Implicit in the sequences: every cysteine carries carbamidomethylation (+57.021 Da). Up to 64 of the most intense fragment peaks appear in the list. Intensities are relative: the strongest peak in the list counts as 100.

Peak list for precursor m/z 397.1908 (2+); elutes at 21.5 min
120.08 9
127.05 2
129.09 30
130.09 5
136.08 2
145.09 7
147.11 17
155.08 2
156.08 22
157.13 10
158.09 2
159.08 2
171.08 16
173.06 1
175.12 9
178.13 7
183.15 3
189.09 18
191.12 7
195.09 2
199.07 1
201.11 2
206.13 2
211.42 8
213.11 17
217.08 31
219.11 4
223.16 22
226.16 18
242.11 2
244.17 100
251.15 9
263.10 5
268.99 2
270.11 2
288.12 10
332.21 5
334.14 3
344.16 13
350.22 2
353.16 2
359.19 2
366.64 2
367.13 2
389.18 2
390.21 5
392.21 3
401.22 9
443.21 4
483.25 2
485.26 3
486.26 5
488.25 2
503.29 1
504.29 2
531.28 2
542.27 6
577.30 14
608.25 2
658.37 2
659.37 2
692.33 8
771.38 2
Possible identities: {"TDAFDPK": "almost certain, 99%"}
Modifications: none
Bond coverage: 6 of 6
Protein: Oxidoreductase, Gfo/Idh/MocA family (BruAb1_0236, Q57FE1)
Protein's organism: Brucella abortus
Precursor neutral mass: 792.367 Da
Ion assignments: 147.11 = y1 | 244.17 = y2 | 359.19 = y3 | 577.30 = y5 | 692.33 = y6 | 217.08 = b2 | 288.12 = b3 | 130.09 = y1-NH3 | 226.16 = y2-H2O | 488.25 = y4-H2O | 199.07 = b2-H2O | 270.11 = b3-H2O | 189.09 = a2 | 191.12 = int. AF-CO | 219.11 = int. AF | 263.10 = int. FD | 334.14 = int. DAF | 120.08 = F immonium

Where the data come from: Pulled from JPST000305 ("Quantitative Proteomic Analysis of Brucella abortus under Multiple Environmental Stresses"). The biological material was derived from Brucella abortus. Sample details: strain: 104-M; material: cells. Protease: trypsin. The instrument in this experiment was Q Exactive.